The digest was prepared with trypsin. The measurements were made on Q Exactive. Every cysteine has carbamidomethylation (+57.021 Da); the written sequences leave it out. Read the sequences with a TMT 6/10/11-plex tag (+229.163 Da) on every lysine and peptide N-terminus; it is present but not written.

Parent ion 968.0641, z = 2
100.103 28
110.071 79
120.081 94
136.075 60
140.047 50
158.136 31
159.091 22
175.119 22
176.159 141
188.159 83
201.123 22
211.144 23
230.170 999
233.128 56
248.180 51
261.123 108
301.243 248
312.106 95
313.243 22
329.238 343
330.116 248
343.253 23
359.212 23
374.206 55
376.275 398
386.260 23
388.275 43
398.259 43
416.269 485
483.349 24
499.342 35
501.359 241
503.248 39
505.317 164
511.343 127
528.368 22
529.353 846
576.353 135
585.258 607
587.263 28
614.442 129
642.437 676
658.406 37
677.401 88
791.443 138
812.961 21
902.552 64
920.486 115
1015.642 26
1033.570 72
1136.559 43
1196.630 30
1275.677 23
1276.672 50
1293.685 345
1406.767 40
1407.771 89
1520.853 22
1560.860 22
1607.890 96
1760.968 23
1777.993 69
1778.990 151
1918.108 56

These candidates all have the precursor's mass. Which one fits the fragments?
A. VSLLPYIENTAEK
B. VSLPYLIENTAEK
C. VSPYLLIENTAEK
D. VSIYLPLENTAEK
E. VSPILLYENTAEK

Option A: VSLLPYIENTAEK. Totals of matched b and y ions: 16 for A, 13 for B, 11 for C, 13 for D and 10 for E.

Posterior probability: 99%
Matched peaks: cleaved tag (230.17) | b(3) (529.35) | b(4) (642.44) | b(2) (416.27) | y(1) (376.28) | y(9) (1293.69) | b(1) (329.24) | a(1) (301.24) | a(3) (501.36) | y(2) (505.32) | y(5) (791.44) | y(3) (576.35) | a(4) (614.44) | b(3)-H2O (511.34) | y(6) (920.49) | internal PY (261.12) | y(4) (677.40) | y(7) (1033.57) | b(6) (902.55) | Imm-Y (136.08) | internal PY-CO (233.13) | internal LPY (374.21) | a(2) (388.28) | b(2)-H2O (398.26) | y(10) (1406.77) | internal PYIE (503.25) | y(8) (1196.63) | b(7) (1015.64) | internal LP (211.14) | y(9)-H2O (1275.68) | internal SL (201.12)